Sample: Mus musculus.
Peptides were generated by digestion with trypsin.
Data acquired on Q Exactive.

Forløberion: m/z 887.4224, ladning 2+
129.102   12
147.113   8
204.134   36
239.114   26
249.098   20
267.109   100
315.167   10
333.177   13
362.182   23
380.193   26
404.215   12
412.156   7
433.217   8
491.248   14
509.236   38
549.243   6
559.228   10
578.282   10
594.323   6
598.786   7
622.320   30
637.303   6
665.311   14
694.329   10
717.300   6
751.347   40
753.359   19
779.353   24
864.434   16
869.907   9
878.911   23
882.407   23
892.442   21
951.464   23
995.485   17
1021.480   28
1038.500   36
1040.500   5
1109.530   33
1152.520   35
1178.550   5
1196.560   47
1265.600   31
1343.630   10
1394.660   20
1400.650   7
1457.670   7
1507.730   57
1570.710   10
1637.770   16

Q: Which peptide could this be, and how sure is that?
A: HELELMELNSSSAEGK (0.99)

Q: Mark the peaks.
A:
129.102	y1-H2O
147.113	y1
204.134	y2
239.114	a2
249.098	b2-H2O
267.109	b2
315.167	y3-H2O
333.177	y3
362.182	b3-H2O
380.193	b3
404.215	y4
491.248	y5
509.236	b4
578.282	y6
594.323	a5
598.786	b10++
622.320	b5
665.311	y7
753.359	b6
779.353	y8
878.911	precursor-NH3++
882.407	b7
892.442	y9
995.485	b8
1021.480	y10
1109.530	b9
1152.520	y11
1178.550	b10-H2O
1196.560	b10
1265.600	y12
1394.660	y13
1507.730	y14
1570.710	b14

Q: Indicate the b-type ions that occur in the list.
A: b2, b3, b4, b5, b6, b7, b8, b9, b10 and b14.